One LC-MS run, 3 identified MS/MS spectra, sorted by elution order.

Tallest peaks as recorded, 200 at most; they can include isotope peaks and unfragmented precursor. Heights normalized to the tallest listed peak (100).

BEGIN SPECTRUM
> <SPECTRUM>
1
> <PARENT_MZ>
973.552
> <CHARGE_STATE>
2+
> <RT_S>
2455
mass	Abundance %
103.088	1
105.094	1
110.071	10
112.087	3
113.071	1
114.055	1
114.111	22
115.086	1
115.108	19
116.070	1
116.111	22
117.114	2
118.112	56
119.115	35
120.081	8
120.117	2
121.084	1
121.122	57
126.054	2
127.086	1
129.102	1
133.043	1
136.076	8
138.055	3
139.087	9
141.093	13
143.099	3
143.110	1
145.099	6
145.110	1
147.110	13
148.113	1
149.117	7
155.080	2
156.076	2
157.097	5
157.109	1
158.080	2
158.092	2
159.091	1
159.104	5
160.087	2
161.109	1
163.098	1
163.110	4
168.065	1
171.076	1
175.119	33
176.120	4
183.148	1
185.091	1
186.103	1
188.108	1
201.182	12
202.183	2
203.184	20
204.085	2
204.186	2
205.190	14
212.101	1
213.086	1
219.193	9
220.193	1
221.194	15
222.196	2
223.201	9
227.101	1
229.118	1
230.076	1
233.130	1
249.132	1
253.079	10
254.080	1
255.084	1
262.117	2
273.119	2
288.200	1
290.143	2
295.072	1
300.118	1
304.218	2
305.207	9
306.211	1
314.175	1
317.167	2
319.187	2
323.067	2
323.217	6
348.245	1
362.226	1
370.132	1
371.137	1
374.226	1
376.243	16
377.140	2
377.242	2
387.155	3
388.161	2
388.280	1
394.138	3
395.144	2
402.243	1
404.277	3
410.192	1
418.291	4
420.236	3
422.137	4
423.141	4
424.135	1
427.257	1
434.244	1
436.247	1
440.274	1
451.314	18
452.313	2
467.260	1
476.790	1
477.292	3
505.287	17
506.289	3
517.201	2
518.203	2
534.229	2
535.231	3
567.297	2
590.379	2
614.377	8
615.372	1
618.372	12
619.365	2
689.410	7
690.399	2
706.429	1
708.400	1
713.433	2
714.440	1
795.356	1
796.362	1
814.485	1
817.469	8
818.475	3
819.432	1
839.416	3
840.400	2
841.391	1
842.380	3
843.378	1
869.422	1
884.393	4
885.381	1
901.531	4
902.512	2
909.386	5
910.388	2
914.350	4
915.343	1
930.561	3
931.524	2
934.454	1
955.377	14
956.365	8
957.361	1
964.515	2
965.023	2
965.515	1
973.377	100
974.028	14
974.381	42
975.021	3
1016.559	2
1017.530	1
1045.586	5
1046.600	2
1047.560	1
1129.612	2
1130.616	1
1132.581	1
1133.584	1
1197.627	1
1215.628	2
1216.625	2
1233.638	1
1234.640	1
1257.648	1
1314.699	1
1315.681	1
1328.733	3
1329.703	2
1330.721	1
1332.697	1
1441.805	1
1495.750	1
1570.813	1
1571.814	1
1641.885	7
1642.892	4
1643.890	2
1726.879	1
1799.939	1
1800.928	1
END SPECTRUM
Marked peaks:
| m/z | ion |
|---|---|
| 451.31 | y1 +K[iTRAQ8plex] |
| 614.38 | y2 +Y |
| 713.43 | y3 +V |
| 814.49 | y4 +T |
| 901.53 | y5 +S |
| 1016.56 | y6 +D |
| 1328.73 | y9 +AQL |
| 1441.81 | y10 +I |
| 376.24 | b1 +[iTRAQ8plex]-A |
| 505.29 | b2 +E |
| 618.37 | b3 +I |
| 689.41 | b4 +A |
| 817.47 | b5 +Q |
| 930.56 | b6 +L |
| 1045.59 | b7 +D |
| 1233.64 | b9 +ST |
| 1215.63 | b9-H2O |
| 1314.70 | b10-H2O |
| 1315.68 | b10-NH3 |
| 477.29 | a2 |
| 590.38 | a3 |
| 136.08 | immonium Y |
| 114.11 | tag reporter |
| 115.11 | tag reporter |
| 116.11 | tag reporter |
| 117.11 | tag reporter |
| 118.11 | tag reporter |
| 119.12 | tag reporter |
| 120.12 | tag reporter |
| 121.12 | tag reporter |
| 452.31 | y1 iso1 |
| 506.29 | b2 iso1 |
| 714.44 | y3 iso1 |
| 818.48 | b5 iso1 |
| 1216.63 | b9-H2O iso1 |
| 1234.64 | b9 iso1 |
ID: [iTRAQ8plex]-AEIAQLDSTVYK[iTRAQ8plex], secure
Chemical formula: C73[13C]14H144N20[15N]2O27 | From protein: alpha-mannosidase (C7M84_003703, A0A3R7QFZ9) | Residues: 41-52 | Neutral mass: 1945.089 Da

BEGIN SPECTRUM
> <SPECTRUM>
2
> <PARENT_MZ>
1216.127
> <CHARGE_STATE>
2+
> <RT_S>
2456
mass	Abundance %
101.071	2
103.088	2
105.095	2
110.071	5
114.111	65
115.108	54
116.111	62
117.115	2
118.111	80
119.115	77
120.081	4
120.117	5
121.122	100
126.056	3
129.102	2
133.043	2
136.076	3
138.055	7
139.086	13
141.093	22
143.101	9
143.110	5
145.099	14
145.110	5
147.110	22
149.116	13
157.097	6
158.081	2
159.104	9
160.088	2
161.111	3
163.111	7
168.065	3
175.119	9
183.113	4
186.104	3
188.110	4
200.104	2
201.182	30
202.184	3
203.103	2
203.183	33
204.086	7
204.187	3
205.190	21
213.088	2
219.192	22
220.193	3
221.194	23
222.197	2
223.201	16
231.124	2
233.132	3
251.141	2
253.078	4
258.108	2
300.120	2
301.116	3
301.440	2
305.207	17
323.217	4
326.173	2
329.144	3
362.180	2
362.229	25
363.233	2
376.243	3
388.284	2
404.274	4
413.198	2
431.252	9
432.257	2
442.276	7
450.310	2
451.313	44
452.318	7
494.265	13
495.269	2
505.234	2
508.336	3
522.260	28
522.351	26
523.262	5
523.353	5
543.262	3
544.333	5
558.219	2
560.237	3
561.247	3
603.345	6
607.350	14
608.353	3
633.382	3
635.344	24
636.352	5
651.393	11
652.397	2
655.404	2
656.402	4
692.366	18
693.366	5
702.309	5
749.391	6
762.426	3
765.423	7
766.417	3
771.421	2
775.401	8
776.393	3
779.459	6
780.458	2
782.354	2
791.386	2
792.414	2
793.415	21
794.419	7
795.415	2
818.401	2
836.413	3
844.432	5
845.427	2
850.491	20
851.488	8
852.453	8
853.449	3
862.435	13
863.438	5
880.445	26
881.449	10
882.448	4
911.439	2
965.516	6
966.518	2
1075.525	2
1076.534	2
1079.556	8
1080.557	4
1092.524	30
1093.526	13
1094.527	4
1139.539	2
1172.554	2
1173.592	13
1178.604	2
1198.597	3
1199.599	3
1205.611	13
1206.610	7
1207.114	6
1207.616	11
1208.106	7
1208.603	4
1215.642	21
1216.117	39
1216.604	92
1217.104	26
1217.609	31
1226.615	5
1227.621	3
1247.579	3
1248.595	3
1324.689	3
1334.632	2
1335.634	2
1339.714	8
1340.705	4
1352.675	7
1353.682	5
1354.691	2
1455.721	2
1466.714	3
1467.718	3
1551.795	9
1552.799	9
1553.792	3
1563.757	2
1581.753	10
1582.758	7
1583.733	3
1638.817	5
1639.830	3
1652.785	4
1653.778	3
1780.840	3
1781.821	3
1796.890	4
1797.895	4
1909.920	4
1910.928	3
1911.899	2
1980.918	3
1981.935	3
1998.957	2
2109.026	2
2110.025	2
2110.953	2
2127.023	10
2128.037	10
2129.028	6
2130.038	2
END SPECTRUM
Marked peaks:
| m/z | ion |
|---|---|
| 451.31 | y1 +K[iTRAQ8plex] |
| 522.35 | y2 +A |
| 651.39 | y3 +E |
| 779.46 | y4 +Q |
| 850.49 | y5 +A |
| 965.52 | y6 +D |
| 1079.56 | y7 +N |
| 1226.62 | y8 +F |
| 1339.71 | y9 +L |
| 1551.80 | y11 +PD |
| 776.39 | y11 2+ |
| 1638.82 | y12 +S |
| 1796.89 | y14 +GT |
| 362.23 | b1 +[iTRAQ8plex]-G |
| 522.26 | b2 +C[Carbamidomethyl] |
| 635.34 | b3 +L |
| 692.37 | b4 +G |
| 793.42 | b5 +T |
| 880.45 | b6 +S |
| 1092.52 | b8 +PD |
| 1205.61 | b9 +L |
| 1352.68 | b10 +F |
| 1466.71 | b11 +N |
| 1581.75 | b12 +D |
| 1652.79 | b13 +A |
| 1780.84 | b14 +Q |
| 1980.92 | b16 +EA |
| 633.38 | y3-H2O |
| 762.43 | y4-NH3 |
| 775.40 | b5-H2O |
| 862.44 | b6-H2O |
| 1563.76 | b12-H2O |
| 494.27 | a2 |
| 607.35 | a3 |
| 765.42 | a5 |
| 852.45 | a6 |
| 1324.69 | a10 |
| 1207.62 | parent-NH3 2+ |
| 1216.12 | parent 2+ |
| 200.10 | internal-AQ |
| 213.09 | internal-PD |
| 258.11 | internal-QE |
| 300.12 | internal-SPD |
| 329.14 | internal-AQE |
| 413.20 | internal-SPDL |
| 702.31 | internal-PDLFND |
| 101.07 | immonium Q |
| 133.04 | immonium C(cam) |
| 114.11 | tag reporter |
| 115.11 | tag reporter |
| 116.11 | tag reporter |
| 117.12 | tag reporter |
| 118.11 | tag reporter |
| 119.12 | tag reporter |
| 120.12 | tag reporter |
| 121.12 | tag reporter |
| 363.23 | b1 iso1 |
| 452.32 | y1 iso1 |
| 495.27 | a2 iso1 |
| 523.26 | b2 iso1 |
| 523.35 | y2 iso1 |
| 608.35 | a3 iso1 |
| 636.35 | b3 iso1 |
| 652.40 | y3 iso1 |
| 693.37 | b4 iso1 |
| 780.46 | y4 iso1 |
| 794.42 | b5 iso1 |
| 795.42 | b5 iso2 |
| 851.49 | y5 iso1 |
| 853.45 | a6 iso1 |
| 863.44 | b6-H2O iso1 |
| 881.45 | b6 iso1 |
| 882.45 | b6 iso2 |
| 966.52 | y6 iso1 |
| 1080.56 | y7 iso1 |
| 1093.53 | b8 iso1 |
| 1094.53 | b8 iso2 |
| 1206.61 | b9 iso1 |
| 1227.62 | y8 iso1 |
| 1353.68 | b10 iso1 |
| 1354.69 | b10 iso2 |
| 1467.72 | b11 iso1 |
| 1552.80 | y11 iso1 |
| 1553.79 | y11 iso2 |
| 1582.76 | b12 iso1 |
| 1639.83 | y12 iso1 |
| 1653.78 | b13 iso1 |
| 1797.90 | y14 iso1 |
| 1981.94 | b16 iso1 |
ID: [iTRAQ8plex]-GC[Carbamidomethyl]LGTSPDLFNDAQEAK[iTRAQ8plex], secure
Chemical formula: C90[13C]14H167N27[15N]2O35S | From protein: Uncharacterized protein (C7M84_022236, A0A3R7MJS8) | Residues: 1092-1108 | Neutral mass: 2430.239 Da

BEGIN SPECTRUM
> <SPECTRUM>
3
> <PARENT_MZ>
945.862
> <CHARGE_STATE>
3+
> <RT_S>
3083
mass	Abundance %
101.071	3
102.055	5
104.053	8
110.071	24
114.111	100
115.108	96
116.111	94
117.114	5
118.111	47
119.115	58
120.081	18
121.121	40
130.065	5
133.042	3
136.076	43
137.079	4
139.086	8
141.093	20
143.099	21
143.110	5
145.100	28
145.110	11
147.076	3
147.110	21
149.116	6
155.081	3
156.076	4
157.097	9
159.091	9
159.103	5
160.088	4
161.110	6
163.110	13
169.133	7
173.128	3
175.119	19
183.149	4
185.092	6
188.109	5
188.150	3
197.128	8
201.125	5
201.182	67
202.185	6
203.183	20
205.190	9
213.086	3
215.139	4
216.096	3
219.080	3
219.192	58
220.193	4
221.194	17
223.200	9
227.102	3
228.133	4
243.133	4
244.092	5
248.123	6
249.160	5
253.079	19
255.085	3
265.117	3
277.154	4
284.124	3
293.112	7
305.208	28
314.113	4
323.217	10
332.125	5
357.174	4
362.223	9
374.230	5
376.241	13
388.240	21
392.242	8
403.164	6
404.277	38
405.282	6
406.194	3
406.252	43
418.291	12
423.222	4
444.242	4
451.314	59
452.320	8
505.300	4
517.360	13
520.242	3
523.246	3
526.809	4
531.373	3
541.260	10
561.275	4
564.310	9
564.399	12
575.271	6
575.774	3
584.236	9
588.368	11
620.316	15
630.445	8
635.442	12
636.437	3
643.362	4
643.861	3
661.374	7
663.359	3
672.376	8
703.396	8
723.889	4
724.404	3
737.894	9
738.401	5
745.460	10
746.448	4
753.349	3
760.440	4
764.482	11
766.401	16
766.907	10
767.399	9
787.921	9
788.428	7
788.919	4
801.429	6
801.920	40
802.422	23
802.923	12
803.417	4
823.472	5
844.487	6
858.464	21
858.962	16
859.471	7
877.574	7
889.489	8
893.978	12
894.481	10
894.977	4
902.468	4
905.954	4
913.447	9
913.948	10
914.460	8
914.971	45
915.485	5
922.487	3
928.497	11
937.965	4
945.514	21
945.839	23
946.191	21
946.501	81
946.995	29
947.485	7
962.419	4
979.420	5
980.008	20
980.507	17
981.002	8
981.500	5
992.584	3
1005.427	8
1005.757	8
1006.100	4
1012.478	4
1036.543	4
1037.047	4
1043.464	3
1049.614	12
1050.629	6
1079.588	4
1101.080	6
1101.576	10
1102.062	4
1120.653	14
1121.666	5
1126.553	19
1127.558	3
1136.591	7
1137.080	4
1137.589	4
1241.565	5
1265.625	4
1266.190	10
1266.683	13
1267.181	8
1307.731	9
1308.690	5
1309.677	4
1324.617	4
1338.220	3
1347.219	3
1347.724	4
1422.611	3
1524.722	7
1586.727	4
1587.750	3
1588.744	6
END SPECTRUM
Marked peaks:
| m/z | ion |
|---|---|
| 451.31 | y1 +K[iTRAQ8plex] |
| 564.40 | y2 +I |
| 635.44 | y3 +A |
| 764.48 | y4 +E |
| 877.57 | y5 +I |
| 992.58 | y6 +D |
| 1049.61 | y7 +G |
| 1120.65 | y8 +A |
| 505.30 | b2 +[iTRAQ8plex]-AE |
| 620.32 | b3 +D |
| 526.81 | b4 2+ +K[iTRAQ8plex] |
| 672.38 | b7 2+ +FSG |
| 737.89 | b8 2+ +M |
| 766.40 | b9 2+ +G |
| 801.92 | b10 2+ +A |
| 858.46 | b11 2+ +I |
| 893.98 | b12 2+ +A |
| 922.49 | b13 2+ +G |
| 980.01 | b14 2+ +D |
| 1036.54 | b15 2+ +I |
| 1101.08 | b16 2+ +E |
| 1136.59 | b17 2+ +A |
| 374.23 | y4-NH3 2+ |
| 663.36 | b7-H2O 2+ |
| 244.09 | internal-AGD |
| 357.17 | internal-IAGD |
| 102.06 | immonium E |
| 104.05 | immonium M |
| 114.11 | tag reporter |
| 115.11 | tag reporter |
| 116.11 | tag reporter |
| 117.11 | tag reporter |
| 118.11 | tag reporter |
| 119.12 | tag reporter |
| 121.12 | tag reporter |
| 452.32 | y1 iso1 |
| 738.40 | b8 2+ iso1 |
| 766.91 | b9 2+ iso1 |
| 802.42 | b10 2+ iso1 |
| 802.92 | b10 2+ iso2 |
| 858.96 | b11 2+ iso1 |
| 894.48 | b12 2+ iso1 |
| 894.98 | b12 2+ iso2 |
| 980.51 | b14 2+ iso1 |
| 981.00 | b14 2+ iso2 |
| 981.50 | b14 2+ iso3 |
| 1037.05 | b15 2+ iso1 |
| 1101.58 | b16 2+ iso1 |
| 1121.67 | y8 iso1 |
ID: [iTRAQ8plex]-AEDK[iTRAQ8plex]FSGMGAIAGDIEAIK[iTRAQ8plex], secure
Chemical formula: C104[13C]21H207N30[15N]3O38S | From protein: Dystonin (C7M84_001424, A0A423TTR8) | Residues: 2901-2919 | Neutral mass: 2834.564 Da

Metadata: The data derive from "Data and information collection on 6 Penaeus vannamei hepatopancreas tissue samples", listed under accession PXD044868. Species: Penaeus vannamei. Shrimp (Penaeus vannamei) were injected with dsRNA against interferon regulatory factor (PvIRF) or control EGFP dsRNA, then infected with white spot syndrome virus 12 h later. Hepatopancreas was collected 12 h after infection, pooled into three subgroups per group, and profiled by iTRAQ quantitative proteomics. Recorded for this sample: material: hepatopancreas; treatment: white spot syndrome virus infection; time: 12 h post infection. The sample was digested using trypsin. The data come from Q Exactive HF.